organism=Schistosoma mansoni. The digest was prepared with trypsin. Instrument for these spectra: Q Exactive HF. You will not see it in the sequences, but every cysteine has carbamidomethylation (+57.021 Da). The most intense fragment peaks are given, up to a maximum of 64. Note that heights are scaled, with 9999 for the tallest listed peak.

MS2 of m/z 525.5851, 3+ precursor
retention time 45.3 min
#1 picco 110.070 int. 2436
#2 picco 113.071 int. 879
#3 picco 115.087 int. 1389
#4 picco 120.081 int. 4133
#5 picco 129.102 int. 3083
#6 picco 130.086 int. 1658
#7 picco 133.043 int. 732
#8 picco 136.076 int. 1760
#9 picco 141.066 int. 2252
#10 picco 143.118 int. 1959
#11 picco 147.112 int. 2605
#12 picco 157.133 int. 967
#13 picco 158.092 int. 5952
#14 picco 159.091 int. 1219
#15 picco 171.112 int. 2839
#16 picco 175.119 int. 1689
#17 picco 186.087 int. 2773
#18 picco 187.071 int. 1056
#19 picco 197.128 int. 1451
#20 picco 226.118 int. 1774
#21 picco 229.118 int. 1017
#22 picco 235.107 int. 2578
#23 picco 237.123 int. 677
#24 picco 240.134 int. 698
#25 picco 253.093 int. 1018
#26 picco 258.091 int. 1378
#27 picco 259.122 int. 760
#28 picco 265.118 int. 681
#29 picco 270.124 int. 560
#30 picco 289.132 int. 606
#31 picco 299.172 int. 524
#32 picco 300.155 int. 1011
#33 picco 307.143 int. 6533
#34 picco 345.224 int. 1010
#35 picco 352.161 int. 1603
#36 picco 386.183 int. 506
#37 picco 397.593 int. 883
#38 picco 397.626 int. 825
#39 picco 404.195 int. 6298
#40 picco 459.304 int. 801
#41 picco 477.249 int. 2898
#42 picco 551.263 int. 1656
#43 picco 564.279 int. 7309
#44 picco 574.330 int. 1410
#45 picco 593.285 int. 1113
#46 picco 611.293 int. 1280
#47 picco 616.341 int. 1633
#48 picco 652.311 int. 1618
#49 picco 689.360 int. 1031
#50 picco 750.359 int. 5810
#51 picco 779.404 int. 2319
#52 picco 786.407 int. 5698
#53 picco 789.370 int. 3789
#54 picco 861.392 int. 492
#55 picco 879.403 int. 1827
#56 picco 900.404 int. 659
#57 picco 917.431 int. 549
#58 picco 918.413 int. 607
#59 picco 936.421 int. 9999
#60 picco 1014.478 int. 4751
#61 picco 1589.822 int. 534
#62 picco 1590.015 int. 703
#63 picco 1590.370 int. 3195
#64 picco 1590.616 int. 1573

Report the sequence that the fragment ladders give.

A neutral mass of 1573.733 Da follows from the precursor at m/z 525.5851 with charge 3+.

y series (read from the C-terminus; start 19.018, water plus a proton):
y1 147.112: +128.094 = K
y2 307.143: +160.031 = C(+57.02)
y3 404.195: +97.052 = P
y4 551.263: +147.068 = F
y5 652.311: +101.048 = T
y6 789.370: +137.059 = H
y7 917.431: +128.061 = Q
y8 1014.478: +97.047 = P
From: last y ion; to: whole peptide (MH+); difference: 560.26 = a stretch that the mass alone does not identify

b ladder, read from the N-terminal end, beginning with a proton (1.007):
b2 186.087: +185.080 = a mass that would fit A + N, or G + Q
b3 299.172: +113.085 = L/I

Given the precursor mass, the b ion at 299.172 and the y ion at 1014.478 break bonds that are 262.10 apart: a mass that would fit D + F, or M + M

From these steps alone: <185.080>L<262.10>PQHTFPCK. L is written for L/I.

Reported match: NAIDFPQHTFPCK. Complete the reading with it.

NA weighs 185.080, for the gap of 185.080.
DF weighs 262.095, for the gap of 262.10.
Calculated mass 1573.735 Da; observed 1573.733 Da.

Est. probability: 0.99
Interpreted peaks:
| m/z | ion |
|---|---|
| 110.070 | imm H |
| 120.081 | imm F |
| 129.102 | y1-H2O |
| 130.086 | y1-NH3 |
| 133.043 | imm C(cam) |
| 147.112 | y1 |
| 158.092 | a2 |
| 186.087 | b2 |
| 289.132 | y2-H2O |
| 299.172 | b3 |
| 307.143 | y2 |
| 386.183 | y6-H2O^2 |
| 404.195 | y3 |
| 551.263 | y4 |
| 611.293 | int(PQHTF) |
| 652.311 | y5 |
| 789.370 | y6 |
| 900.404 | y7-NH3 |
| 917.431 | y7 |
| 1014.478 | y8 |
Likely interfering peptide: LGEWSGLCK [z=2] - b2 171.112, b3 300.155, y4 477.249, y5 564.279, y6 750.359, y7 879.403, y8 936.421